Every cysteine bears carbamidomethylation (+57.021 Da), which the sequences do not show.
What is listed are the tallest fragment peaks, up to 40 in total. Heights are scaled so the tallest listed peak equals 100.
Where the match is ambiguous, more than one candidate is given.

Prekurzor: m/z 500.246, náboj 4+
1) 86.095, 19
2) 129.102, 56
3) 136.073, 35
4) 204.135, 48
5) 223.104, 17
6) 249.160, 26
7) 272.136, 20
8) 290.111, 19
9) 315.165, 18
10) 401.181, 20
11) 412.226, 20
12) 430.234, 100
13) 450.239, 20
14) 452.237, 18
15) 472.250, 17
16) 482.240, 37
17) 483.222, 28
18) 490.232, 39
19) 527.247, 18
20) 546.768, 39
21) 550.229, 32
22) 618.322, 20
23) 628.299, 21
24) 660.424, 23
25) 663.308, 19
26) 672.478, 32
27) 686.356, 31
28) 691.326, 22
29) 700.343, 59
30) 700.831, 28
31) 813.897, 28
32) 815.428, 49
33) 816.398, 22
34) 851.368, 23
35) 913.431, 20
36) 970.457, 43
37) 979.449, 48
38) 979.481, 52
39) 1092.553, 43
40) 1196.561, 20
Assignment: GVNTGAVGSYIYDRDPEGK, probability 90%
Mods: none | Molecular formula: C86H132N24O31 | Share of listed intensity explained: 62% | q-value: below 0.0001 | Taxon: Homo sapiens | Precursor neutral mass: 1996.955 Da | Residues whose order the peaks leave open: G1-T4, G5-V7, G8-S9, D13-D15, P16-E17, G18-K19
Matched peaks:
86.095 immonium L/I
129.102 a2
136.073 immonium Y
204.135 y2
272.136 int. DR
315.165 y3-H2O
412.226 y4-H2O
430.234 y4
482.240 b6-H2O
483.222 b6-NH3
490.232 y8²⁺
527.247 y5-H2O
546.768 y9²⁺
550.229 int. YDRD
628.299 y10²⁺
663.308 y11-NH3²⁺
691.326 y12-H2O²⁺
700.343 y12²⁺
813.897 y15²⁺
816.398 y7
979.449 y8
1092.553 y9

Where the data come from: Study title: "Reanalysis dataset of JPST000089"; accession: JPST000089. The sample was obtained from Homo sapiens. The sample: strain: TIG-120; material: dermal fibroblast cells. Cleaved with trypsin. The spectra were recorded on TripleTOF 5600.